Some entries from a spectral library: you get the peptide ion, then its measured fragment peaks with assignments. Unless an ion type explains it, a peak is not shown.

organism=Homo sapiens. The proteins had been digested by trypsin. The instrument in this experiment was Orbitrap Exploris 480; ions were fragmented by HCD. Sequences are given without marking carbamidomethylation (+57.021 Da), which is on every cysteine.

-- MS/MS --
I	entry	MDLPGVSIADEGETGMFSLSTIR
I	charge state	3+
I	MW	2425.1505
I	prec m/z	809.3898
> [120.08, 82] = Imm-F
> [155.08, 21] = int(PG)
> [159.08, 11] = int(TG)
> [173.13, 17] = int(SI-CO)
> [175.12, 40] = y1+
> [187.07, 19] = int(AD)
> [187.14, 12] = int(TI-CO)
> [201.12, 17] = int(SI)
> [215.14, 11] = int(TI)
> [245.08, 11] = int(DE)
> [247.07, 54] = b2+
> [254.15, 16] = int(PGV)
> [341.18, 15] = int(PGVS)
> [360.16, 21] = b3+
> [389.25, 14] = y3+
> [476.28, 49] = y4+
> [585.30, 10] = a6+
> [589.37, 32] = y5+
> [613.30, 19] = b6+
> [676.40, 87] = y6+
> [823.47, 100] = y7+
> [954.51, 27] = y8+
> [1011.53, 68] = y9+
> [1112.58, 50] = y10+
> [1241.62, 12] = y11+
> [1298.64, 22] = y12+
Est. probability: 99%

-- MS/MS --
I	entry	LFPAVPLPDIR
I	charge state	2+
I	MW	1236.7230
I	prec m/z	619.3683
> [120.08, 21] = Imm-F
> [141.10, 13] = int(PA-CO)
> [169.10, 60] = int(PA)
> [175.12, 5] = y1+
> [183.15, 2] = int(PL-CO)
> [211.14, 3] = int(PL)
> [233.17, 15] = a2+
> [261.16, 6] = b2+
> [268.17, 24] = int(PAV)
> [288.20, 29] = y2+
> [316.17, 2] = int(FPA)
> [326.17, 1] = int(LPD)
> [355.71, 3] = y6++
> [358.21, 2] = b3+
> [381.25, 3] = int(AVPL)
> [405.25, 3] = y7++
> [415.23, 1] = int(FPAV)
> [423.22, 3] = int(PLPD)
> [429.25, 3] = b4+
> [483.26, 3] = y4-NH3+
> [489.29, 3] = y9++
> [500.28, 5] = y4+
> [500.33, 2] = a5+
> [528.32, 1] = b5+
> [613.37, 2] = y5+
> [693.40, 1] = y6-NH3+
> [710.42, 100] = y6+
> [809.49, 11] = y7+
> [880.53, 9] = y8+
> [977.58, 26] = y9+
Est. probability: 99%

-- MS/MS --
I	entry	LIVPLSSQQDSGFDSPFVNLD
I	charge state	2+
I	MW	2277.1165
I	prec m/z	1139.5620
> [120.08, 31] = Imm-F
> [199.18, 45] = a2+
> [227.18, 100] = b2+
> [247.13, 21] = y2+
> [298.18, 17] = int(PLS)
> [326.24, 27] = b3+
> [327.20, 11] = int(VNL)
> [332.16, 10] = int(SPF)
> [344.14, 8] = y3-NH3+
> [344.20, 27] = int(PFV)
> [361.17, 15] = y3+
> [423.30, 7] = b4+
> [458.24, 33] = int(PFVN)
> [513.27, 14] = int(PLSSQ)
> [571.32, 21] = int(PFVNL)
> [623.42, 7] = b6+
> [641.33, 19] = int(PLSSQQ)
> [687.33, 15] = y6-NH3+
> [704.36, 36] = y6+
> [791.40, 8] = y7+
> [838.50, 8] = b8+
> [966.56, 12] = b9+
> [1081.60, 7] = b10+
> [1168.62, 9] = b11+
> [1225.64, 9] = b12+
> [1556.76, 19] = b15-H2O+
> [1574.77, 22] = b15+
Est. probability: 99%

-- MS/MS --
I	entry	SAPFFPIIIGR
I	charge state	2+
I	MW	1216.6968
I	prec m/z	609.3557
> [120.08, 32] = Imm-F
> [131.08, 8] = a2+
> [159.08, 4] = b2+
> [175.12, 12] = y1+
> [183.15, 4] = int(PI-CO)
> [211.14, 5] = int(PI)
> [217.13, 40] = int(PF-CO)
> [227.18, 3] = int(II)
> [232.14, 3] = y2+
> [238.12, 3] = b3-H2O+
> [245.13, 54] = int(PF)
> [256.13, 4] = b3+
> [324.23, 3] = int(PII)
> [334.73, 6] = y6++
> [392.20, 11] = int(PFF)
> [408.26, 7] = y7++
> [458.31, 5] = y4+
> [530.32, 9] = y9++
> [571.39, 4] = y5+
> [668.44, 100] = y6+
> [815.51, 50] = y7+
> [962.58, 20] = y8+
> [1059.64, 9] = y9+
Est. probability: 99%